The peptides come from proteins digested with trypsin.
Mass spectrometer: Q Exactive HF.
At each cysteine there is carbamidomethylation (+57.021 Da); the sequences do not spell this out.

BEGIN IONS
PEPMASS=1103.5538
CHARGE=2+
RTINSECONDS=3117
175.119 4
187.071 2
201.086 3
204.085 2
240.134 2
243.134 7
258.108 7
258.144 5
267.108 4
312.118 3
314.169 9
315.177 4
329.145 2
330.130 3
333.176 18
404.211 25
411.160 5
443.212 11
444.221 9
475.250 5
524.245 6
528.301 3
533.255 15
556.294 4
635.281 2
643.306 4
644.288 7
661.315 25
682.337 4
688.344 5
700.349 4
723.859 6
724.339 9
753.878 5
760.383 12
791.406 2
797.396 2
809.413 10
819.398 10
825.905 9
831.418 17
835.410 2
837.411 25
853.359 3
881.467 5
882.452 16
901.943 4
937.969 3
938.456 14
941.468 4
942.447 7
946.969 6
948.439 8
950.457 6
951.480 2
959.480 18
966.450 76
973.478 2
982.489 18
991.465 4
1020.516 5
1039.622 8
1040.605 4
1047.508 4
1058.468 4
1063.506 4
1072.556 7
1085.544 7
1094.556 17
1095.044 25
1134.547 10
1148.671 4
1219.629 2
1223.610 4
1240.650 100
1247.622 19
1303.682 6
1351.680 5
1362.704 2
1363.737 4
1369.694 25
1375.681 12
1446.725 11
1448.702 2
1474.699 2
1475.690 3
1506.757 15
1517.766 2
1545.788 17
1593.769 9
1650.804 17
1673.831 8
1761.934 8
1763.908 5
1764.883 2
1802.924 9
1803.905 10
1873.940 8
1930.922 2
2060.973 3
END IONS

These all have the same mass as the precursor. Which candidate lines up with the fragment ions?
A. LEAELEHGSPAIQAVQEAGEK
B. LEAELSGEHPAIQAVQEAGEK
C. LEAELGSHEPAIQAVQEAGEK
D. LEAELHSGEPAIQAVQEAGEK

C (LEAELGSHEPAIQAVQEAGEK). The b and y ion matches total 33 for A, 36 for B, 39 for C and 35 for D.

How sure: 99%
Identified fragments: {"internal-GE": 187.071, "internal-EA": 201.086, "b2": 243.134, "internal-QE": 258.108, "y2-H2O": 258.144, "internal-HE": 267.108, "internal-EAE-H2O": 312.118, "b3": 314.169, "internal-QEA": 329.145, "internal-EAE": 330.130, "y3": 333.176, "y4": 404.211, "internal-GSHE": 411.160, "b4": 443.212, "a5": 528.301, "y5": 533.255, "b5": 556.294, "y6-H2O": 643.306, "y6-NH3": 644.288, "y6": 661.315, "b7-H2O": 682.337, "b13²⁺": 688.344, "b7": 700.349, "b14²⁺": 723.859, "y14²⁺": 753.878, "y7": 760.383, "y15²⁺": 797.396, "a8": 809.413, "b8-H2O": 819.398, "y16²⁺": 825.905, "y8": 831.418, "b8": 837.411, "y17²⁺": 882.452, "b17²⁺": 901.943, "y18-H2O²⁺": 937.969, "y18-NH3²⁺": 938.456, "y9-H2O": 941.468, "y9-NH3": 942.447, "y18²⁺": 946.969, "b9-H2O": 948.439, "y9": 959.480, "b9": 966.450, "y19-H2O²⁺": 973.478, "y19²⁺": 982.489, "b10": 1063.506, "y10": 1072.556, "prec-H2O²⁺": 1094.556, "prec-NH3²⁺": 1095.044, "b11": 1134.547, "a12": 1219.629, "y12-NH3": 1223.610, "y12": 1240.650, "b12": 1247.622, "y13-H2O": 1351.680, "y13": 1369.694, "b13": 1375.681, "b14": 1446.725, "y14": 1506.757, "b15": 1545.788, "y15": 1593.769, "y16": 1650.804, "b16": 1673.831, "y17": 1763.908, "b18": 1873.940, "b19": 1930.922}